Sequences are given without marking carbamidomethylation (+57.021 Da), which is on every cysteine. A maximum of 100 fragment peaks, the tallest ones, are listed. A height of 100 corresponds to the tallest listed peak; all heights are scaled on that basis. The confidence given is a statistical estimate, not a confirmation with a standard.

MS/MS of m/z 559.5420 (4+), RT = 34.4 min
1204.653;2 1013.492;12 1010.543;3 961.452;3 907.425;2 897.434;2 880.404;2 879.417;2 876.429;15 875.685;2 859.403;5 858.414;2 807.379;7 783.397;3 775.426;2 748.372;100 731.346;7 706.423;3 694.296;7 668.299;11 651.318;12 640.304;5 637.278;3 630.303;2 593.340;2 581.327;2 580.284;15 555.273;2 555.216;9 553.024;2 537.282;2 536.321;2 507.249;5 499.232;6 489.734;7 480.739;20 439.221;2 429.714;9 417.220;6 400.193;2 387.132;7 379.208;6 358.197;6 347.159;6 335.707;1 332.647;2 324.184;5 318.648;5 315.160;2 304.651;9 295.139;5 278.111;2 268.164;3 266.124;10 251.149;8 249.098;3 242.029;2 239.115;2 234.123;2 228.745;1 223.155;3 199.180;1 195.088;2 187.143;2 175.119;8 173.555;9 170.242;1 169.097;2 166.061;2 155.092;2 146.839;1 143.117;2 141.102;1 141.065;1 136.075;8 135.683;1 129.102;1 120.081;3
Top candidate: QGAM(+15.99)LHGLATLLHQPAYNQR
Match confidence: good
Precursor mass error: +0.5 ppm | Intensity explained: 62% | Bonds covered: 7 of 19 | Precursor neutral mass: 2234.139 Da | Stretches of unproven order: Q1-L12, N18-Q19
Interpreted peaks: imm. Y 136.075, PA-CO internal 141.102, PA internal 169.097, y1 175.119, HG internal 195.088, LH-CO internal 223.155, b3-H2O 239.115, LH internal 251.149, HQ internal 266.124, YN internal 278.111, b6-H2O^2 318.648, b7-H2O^2 347.159, LHQ internal 379.208, b4-NH3 387.132, y3-NH3 400.193, y3 417.220, b9-H2O^2 439.221, b5-H2O 499.232, y8^2 507.249, y9-NH3^2 555.273, y4 580.284, b6-NH3 637.278, y5 651.318, b7-NH3 694.296, y6-NH3 731.346, y6 748.372, b8-NH3 807.379, y7-NH3 859.403, y7 876.429, y8 1013.492, b12-H2O 1204.653

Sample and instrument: Protease used: trypsin. MS instrument: Orbitrap Fusion.